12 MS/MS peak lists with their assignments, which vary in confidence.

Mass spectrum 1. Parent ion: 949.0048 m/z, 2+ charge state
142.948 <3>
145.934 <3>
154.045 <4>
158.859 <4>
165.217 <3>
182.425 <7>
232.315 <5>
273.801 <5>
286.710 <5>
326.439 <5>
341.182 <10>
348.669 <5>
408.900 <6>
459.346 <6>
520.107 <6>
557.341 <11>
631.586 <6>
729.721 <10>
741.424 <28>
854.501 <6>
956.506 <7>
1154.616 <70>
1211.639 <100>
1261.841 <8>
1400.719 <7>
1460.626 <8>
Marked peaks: y5 557.341 | y7 +PS 741.424 | y10 +SGA 956.506 | y12 +PT 1154.616 | y13 +G 1211.639
Candidates, best first:
* VLSADSLGPTSGAPSPAITR, probability 90%
PTMs: none
Precursor mass error: -0.1 ppm
Cleavages seen: 5 of 19

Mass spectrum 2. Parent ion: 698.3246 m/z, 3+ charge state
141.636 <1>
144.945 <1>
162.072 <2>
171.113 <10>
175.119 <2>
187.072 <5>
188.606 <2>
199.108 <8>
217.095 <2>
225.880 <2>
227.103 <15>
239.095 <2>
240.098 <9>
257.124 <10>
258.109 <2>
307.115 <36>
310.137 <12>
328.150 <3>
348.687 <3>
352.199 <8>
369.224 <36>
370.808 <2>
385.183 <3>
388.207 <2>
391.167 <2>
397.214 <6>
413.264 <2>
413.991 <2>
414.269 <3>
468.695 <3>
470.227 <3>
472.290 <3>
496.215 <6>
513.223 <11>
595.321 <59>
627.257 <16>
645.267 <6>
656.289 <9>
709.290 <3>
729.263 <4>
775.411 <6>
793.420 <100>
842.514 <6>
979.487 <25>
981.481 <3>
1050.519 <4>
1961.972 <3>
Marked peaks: y1 +R 175.119 | y3 +PP 369.224 | y5 +PE 595.321 | y6^2 +T 348.687 | y7 +P 793.420 | y7^2 397.214 | y9 +GE 979.487 | y10 +A 1050.519 | b2 +EQ 258.109 | b6 645.267 | y3-NH3 352.199 | y7-H2O 775.411 | y7-H2O^2 388.207 | b2-H2O 240.098 | b5-H2O 496.215 | b6-H2O 627.257 | internal PT-CO 171.113 | internal GE 187.072 | internal PT 199.108 | internal PE 227.103 | internal QAG 257.124 | internal PET 328.150 | internal QAGQ 385.183 | internal PETAA 470.227
Candidates, best first:
* EQAGQMPETAAGEPTPEPPR, probability 90%
PTMs: none
Precursor mass error: -0.6 ppm
Cleavages seen: 9 of 19

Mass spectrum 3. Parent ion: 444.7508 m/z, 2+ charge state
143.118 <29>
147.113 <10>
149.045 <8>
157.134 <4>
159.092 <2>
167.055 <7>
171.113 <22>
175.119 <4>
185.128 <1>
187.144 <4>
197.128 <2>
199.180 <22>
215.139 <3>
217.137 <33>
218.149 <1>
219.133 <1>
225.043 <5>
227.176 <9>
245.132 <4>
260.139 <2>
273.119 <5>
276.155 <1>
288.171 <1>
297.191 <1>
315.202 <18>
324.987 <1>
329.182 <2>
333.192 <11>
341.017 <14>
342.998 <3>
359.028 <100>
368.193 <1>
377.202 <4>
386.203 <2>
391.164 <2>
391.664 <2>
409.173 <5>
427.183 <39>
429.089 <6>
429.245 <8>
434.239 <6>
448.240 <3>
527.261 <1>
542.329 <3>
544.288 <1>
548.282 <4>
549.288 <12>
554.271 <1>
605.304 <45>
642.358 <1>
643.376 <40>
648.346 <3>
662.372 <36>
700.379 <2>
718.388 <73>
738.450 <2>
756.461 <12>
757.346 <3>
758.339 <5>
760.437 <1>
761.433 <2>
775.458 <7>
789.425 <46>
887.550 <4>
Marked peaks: y1 +K 147.113 | y2 +W 333.192 | y3 +T 434.239 | y4 +N 548.282 | y5 +G 605.304 | y6 +L 718.388 | y7 +A 789.425 | b2 +VA 171.113 | y6-H2O 700.379 | a2 143.118 | internal GNT 273.119 | internal LGNT 386.203 | imm. W 159.092
Candidates, best first:
* VALGNTWK, probability 99%
PTMs: none
Precursor mass error: +0.6 ppm
Cleavages seen: 7 of 7

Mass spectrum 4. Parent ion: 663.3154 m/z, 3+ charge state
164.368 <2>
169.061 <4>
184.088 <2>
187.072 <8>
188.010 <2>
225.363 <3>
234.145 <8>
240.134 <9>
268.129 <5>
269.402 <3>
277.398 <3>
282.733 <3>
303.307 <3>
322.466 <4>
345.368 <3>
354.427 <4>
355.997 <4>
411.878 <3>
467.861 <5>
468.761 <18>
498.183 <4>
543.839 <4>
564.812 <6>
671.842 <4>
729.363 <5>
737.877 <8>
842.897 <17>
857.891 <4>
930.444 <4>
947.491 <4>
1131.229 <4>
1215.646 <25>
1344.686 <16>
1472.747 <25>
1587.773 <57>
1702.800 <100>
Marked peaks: y2 +SK 234.145 | y10^2 564.812 | y11 +S 1215.646 | y12 +E 1344.686 | y13 +Q 1472.747 | y14 +D 1587.773 | y15 +D 1702.800 | b2 +EG 187.072 | y15-H2O^2 842.897 | b2-H2O 169.061 | b3-H2O 268.129 | b5-H2O 498.183
Candidates, best first:
* EGVDDQESLRPSNQQASK, probability 90%
PTMs: none
Precursor mass error: +0.0 ppm
Cleavages seen: 8 of 17

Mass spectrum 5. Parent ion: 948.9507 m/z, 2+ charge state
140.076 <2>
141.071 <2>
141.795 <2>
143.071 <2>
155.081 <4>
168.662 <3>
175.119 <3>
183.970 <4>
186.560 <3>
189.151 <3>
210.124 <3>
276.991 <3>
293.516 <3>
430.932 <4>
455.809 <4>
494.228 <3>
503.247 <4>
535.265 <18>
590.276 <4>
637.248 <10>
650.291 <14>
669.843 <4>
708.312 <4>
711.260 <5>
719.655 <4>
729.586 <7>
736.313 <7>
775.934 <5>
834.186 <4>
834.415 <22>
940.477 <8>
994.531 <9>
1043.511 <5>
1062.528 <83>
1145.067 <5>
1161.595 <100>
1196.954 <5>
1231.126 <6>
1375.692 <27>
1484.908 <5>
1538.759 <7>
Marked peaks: y1 +R 175.119 | y4 +TMQ 535.265 | y5 +D 650.291 | y7 +AI 834.415 | y9 +LD 1062.528 | y10 +V 1161.595 | y12 +DV 1375.692 | y13 +Y 1538.759 | b6 637.248 | b7 +V 736.313 | b2-H2O 155.081
Candidates, best first:
* ATEGYDVVLDAIDTMQR, probability 99%
PTMs: none
Precursor mass error: -3.5 ppm
Cleavages seen: 9 of 16

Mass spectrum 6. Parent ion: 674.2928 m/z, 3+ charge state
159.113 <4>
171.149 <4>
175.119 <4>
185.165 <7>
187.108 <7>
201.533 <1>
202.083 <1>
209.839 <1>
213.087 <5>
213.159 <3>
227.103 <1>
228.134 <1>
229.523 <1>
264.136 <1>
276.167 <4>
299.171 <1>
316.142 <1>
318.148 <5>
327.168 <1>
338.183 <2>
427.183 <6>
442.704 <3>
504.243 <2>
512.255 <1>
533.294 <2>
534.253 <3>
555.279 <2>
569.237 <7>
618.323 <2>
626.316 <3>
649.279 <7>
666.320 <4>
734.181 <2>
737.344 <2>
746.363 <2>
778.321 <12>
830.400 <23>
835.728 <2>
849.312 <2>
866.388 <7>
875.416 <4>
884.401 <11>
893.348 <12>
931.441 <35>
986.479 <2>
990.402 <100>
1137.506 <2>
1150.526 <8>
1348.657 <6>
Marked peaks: y1 +R 175.119 | y2 +T 276.167 | y4 +EE 534.253 | y5 +D 649.279 | y6 +E 778.321 | y7 +D 893.348 | y8 +P 990.402 | y9^2 +F 569.237 | b5 555.279 | b8 +EAE 884.401 | b8^2 442.704 | b7-H2O 737.344 | b8-H2O 866.388 | internal PD 213.087 | internal PE 227.103 | internal PEAE 427.183
Candidates, best first:
* EEAKPEAEFPDEDEETR, probability 99%
PTMs: none
Precursor mass error: +1.0 ppm
Cleavages seen: 9 of 16

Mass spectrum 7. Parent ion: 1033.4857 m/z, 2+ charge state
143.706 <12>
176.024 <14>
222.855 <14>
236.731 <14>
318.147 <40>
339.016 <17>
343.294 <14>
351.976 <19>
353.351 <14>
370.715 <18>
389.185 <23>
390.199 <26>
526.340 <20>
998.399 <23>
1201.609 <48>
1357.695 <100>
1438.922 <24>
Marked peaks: y3 +DQK 390.199 | y10 1201.609 | y12 +GV 1357.695 | b3 +MVS 318.147
Candidates, best first:
* MVSMMEGVIQEVDQVDQK, probability 60%

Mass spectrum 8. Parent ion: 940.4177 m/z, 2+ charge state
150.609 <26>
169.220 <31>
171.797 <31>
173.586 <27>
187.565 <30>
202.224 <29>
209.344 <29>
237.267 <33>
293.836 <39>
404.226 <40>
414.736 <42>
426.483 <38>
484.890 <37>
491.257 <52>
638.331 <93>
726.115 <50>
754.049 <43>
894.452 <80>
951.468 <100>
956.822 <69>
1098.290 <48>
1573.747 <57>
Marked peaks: y3 +QTR 404.226 | y4 +S 491.257 | y5 +F 638.331 | y9 894.452 | y10 +G 951.468
Candidates, best first:
* DVGGNNGGSGNGGGAAFSQTR, probability 90%
PTMs: none
Precursor mass error: +0.2 ppm
Cleavages seen: 5 of 20

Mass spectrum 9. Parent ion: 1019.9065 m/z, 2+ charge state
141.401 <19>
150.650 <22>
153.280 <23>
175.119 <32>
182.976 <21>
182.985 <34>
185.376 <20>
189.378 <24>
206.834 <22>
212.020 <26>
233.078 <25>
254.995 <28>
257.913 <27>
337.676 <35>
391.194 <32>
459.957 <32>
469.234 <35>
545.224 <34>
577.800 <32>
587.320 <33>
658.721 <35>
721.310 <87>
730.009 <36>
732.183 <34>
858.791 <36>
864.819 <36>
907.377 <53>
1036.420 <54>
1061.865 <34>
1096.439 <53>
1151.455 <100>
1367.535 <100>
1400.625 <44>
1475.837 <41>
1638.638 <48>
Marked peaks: y1 +R 175.119 | y3 +SE 391.194 | y7 721.310 | y9 +GE 907.377 | y10 +E 1036.420 | y11 +D 1151.455 | y16 1638.638 | b6 545.224
Candidates, best first:
* GDVEGSQSQDEGEGSGESER, probability 90%
PTMs: none
Precursor mass error: -0.5 ppm
Cleavages seen: 8 of 19

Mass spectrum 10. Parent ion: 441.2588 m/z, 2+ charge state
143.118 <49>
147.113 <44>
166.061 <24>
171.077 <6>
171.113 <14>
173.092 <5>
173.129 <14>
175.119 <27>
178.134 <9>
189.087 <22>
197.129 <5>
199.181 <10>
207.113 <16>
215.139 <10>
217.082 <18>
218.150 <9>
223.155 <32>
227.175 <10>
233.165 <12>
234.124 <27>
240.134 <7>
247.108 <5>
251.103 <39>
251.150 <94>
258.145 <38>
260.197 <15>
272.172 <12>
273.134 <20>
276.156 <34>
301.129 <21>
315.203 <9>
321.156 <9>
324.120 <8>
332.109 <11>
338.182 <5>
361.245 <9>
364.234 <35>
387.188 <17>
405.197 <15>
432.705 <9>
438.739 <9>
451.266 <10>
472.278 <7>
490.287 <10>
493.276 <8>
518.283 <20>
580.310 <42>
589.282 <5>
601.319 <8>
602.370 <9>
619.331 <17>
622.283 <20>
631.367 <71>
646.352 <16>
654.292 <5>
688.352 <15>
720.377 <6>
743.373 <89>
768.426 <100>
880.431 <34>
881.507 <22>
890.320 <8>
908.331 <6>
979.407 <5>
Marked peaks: y1 +K 147.113 | y2 +E 276.156 | y3 +E 405.197 | y4 +I 518.283 | y5 +L 631.367 | y6 +H 768.426 | b2 +LH 251.150 | b3 +L 364.234 | y2-H2O 258.145 | y3-H2O 387.188 | a2 223.155 | prec 881.507 | internal HLIE 493.276
Candidates, best first:
* LHLIEEK, probability 45%
* LHILEEK, probability 45%
* IHILEEK, probability 5%
Leucine and isoleucine cannot be told apart here.

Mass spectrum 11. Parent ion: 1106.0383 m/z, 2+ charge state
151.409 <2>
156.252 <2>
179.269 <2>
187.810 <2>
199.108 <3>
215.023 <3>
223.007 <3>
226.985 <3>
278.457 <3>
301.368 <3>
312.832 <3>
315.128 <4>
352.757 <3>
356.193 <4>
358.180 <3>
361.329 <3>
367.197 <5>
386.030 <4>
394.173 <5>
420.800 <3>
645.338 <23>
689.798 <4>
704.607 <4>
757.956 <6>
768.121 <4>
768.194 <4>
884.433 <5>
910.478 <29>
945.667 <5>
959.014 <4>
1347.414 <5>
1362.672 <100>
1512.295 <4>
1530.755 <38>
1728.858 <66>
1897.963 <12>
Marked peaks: y5 645.338 | y8 +PPA 910.478 | y12 1362.672 | y14 +PA 1530.755 | y16 +PT 1728.858 | b3 +EAN 315.128 | b4-H2O 394.173 | internal PT 199.108 | internal PAPT 367.197
Candidates, best first:
* EANPAPTPAPPEEPPAPPEFR, probability 90%
PTMs: none
Precursor mass error: -1.1 ppm
Cleavages seen: 6 of 20

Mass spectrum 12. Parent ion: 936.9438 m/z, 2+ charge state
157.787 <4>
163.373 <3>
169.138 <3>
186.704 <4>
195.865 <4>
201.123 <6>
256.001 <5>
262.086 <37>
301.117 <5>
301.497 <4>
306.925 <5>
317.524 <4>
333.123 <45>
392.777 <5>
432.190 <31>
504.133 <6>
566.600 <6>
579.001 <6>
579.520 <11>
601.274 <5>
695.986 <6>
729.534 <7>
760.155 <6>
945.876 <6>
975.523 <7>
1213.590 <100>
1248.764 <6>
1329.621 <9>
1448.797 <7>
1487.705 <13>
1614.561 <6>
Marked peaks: y11 1213.590 | b2 +NM[Oxidation] 262.086 | b3 +A 333.123 | b4 +V 432.190 | y2-NH3 201.123
Candidates, best first:
* NM[Oxidation]AVLDPPDADHLYSAK, probability 90%
PTMs: oxidation on M2
Precursor mass error: +0.4 ppm
Cleavages seen: 4 of 16

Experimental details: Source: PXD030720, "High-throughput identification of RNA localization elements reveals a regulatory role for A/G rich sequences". The sample was taken from Mus musculus. The proteins underwent trypsin digestion. Instrument used: Q Exactive HF. Processing: isotope clusters collapsed and converted to charge 1; other peaks left as measured.